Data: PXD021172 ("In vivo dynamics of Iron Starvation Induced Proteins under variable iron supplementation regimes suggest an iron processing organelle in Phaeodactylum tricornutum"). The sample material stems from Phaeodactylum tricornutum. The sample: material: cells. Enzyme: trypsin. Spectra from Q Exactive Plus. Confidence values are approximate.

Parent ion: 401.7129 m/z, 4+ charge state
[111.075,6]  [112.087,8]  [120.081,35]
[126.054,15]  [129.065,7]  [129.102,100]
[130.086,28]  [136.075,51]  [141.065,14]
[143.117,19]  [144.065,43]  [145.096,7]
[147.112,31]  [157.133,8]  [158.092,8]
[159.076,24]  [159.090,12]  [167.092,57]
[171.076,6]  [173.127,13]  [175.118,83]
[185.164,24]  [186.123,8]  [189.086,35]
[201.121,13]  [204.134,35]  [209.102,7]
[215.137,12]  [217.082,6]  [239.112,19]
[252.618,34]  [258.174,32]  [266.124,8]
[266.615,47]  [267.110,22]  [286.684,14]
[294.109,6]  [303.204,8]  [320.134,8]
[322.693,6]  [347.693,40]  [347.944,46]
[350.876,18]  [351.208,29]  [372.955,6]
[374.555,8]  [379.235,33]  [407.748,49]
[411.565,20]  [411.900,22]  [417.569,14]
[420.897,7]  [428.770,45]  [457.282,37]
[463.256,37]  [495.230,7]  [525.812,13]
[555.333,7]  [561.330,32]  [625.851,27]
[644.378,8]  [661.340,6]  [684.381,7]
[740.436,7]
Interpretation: DTHEAH[Carbamidomethyl]VIEAIRR (confidence 35%) or DTHEAHVIE[Carbamidomethyl]AIRR (confidence 25%)
These differ only in where the modification sits.
Fragment assignments (top candidate):
- immonium R-NH3, 112.087
- y1-NH3+, 158.092
- y1+, 175.118
- a2+, 189.086
- b2+, 217.082
- y4++, 258.174
- y5++, 322.693
- y11++++, 347.693
- y11++++ iso1, 347.944
- y8+++, 350.876
- y12++++, 372.955
- y9+++, 374.555
- y6++, 379.235
- y10+++, 417.569
- y7++, 428.770
- y11+++, 463.256
- y8++, 525.812
- y9++, 561.330
- y10++, 625.851
- y5+, 644.378
- y6-NH3+, 740.436